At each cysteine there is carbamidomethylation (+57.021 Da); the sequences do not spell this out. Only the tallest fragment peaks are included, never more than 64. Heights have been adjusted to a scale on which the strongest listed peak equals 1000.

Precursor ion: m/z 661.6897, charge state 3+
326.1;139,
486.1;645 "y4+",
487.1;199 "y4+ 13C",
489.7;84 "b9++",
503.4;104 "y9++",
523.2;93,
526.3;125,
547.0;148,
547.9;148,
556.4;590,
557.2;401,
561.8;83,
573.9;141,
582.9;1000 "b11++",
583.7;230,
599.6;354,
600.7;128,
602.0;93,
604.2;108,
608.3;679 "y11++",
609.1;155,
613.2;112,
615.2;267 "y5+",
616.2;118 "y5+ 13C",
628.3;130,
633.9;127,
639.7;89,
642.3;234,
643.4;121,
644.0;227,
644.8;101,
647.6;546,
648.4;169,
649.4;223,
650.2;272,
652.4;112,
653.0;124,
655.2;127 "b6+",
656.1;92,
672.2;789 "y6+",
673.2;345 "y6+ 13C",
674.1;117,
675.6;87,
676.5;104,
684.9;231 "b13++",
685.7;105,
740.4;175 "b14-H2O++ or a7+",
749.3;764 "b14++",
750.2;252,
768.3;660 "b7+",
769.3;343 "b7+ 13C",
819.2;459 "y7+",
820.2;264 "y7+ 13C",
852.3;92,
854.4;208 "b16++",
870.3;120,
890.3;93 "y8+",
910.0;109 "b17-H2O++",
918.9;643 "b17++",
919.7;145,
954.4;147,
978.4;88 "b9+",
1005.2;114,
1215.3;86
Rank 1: RVNGIDIPLDAFGEPLEK (very high, 99%)
Mods: none; Precursor error: -0.0 ppm; Intensity explained: 55%; Cleavages seen: 10 of 17; From protein: NAD(P)-binding domain-containing protein (KP509_02G093000, A0A8T2VGU6); Protein's organism: Ceratopteris richardii; Neutral mass: 1982.047 Da; Order not shown by the fragments: R1-D6, P8-L9, P15-L16

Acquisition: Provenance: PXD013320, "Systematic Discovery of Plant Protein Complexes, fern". The analysed material came from Ceratopteris richardii. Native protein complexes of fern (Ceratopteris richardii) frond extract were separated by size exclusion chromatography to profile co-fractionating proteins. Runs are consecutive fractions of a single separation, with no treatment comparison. Sample conditions: run type: fraction series; material: frond extract; extract: native extract, size exclusion chromatography. Digestion protease: trypsin. Which instrument? Orbitrap Fusion. Fragment masses are of low resolution, good to about 0.5 m/z.